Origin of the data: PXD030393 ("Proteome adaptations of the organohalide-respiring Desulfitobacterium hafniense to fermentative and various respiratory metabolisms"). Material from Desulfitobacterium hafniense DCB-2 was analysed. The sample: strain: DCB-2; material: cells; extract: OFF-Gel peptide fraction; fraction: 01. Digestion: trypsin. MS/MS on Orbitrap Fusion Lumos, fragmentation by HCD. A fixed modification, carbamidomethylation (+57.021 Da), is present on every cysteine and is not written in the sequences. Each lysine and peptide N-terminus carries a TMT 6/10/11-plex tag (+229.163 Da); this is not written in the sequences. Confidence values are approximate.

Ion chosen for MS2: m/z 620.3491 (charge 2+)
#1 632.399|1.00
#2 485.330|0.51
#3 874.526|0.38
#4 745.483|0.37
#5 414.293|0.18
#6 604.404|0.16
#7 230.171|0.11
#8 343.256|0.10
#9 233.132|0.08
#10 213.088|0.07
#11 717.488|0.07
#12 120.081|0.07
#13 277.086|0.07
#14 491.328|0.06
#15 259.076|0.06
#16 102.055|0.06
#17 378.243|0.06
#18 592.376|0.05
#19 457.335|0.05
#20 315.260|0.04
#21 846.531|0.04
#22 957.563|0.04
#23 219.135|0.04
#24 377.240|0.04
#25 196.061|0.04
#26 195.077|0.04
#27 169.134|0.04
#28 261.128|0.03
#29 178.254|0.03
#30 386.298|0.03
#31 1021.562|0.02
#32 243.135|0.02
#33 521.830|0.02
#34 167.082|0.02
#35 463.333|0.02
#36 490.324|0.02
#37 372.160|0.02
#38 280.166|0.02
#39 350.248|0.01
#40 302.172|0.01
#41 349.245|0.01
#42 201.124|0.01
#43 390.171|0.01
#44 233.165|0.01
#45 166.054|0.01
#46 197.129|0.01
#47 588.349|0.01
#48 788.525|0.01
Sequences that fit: {"LAAFIEM(+15.99)LS": 0.99}
PTMs: oxidation on M7
Elemental formula: C54[13C]4H95N10[15N]O16S
Bonds covered: 7 of 8
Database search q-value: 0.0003
Taxon: Desulfitobacterium hafniense
Precursor neutral mass: 1238.684 Da
Order taken from the database: L8-S9
Explained peaks: 102.055 immonium E | 120.081 immonium F | 201.124 y2-H2O | 219.135 y2 | 230.171 tag ion | 233.132 int M(+15.99)L-CO | 243.135 int IE | 259.076 int EM(+15.99)-H2O | 261.128 int M(+15.99)L | 277.086 int EM(+15.99) | 302.172 y3-CH4SO | 315.260 a1 | 343.256 b1 | 372.160 int IEM(+15.99)-H2O | 386.298 a2 | 390.171 int IEM(+15.99) | 414.293 b2 | 457.335 a3 | 485.330 b3 | 588.349 precursor-CH4SO^2 | 604.404 a4 | 632.399 b4 | 717.488 a5 | 745.483 b5 | 846.531 a6 | 874.526 b6 | 957.563 b7-CH4SO | 1021.562 b7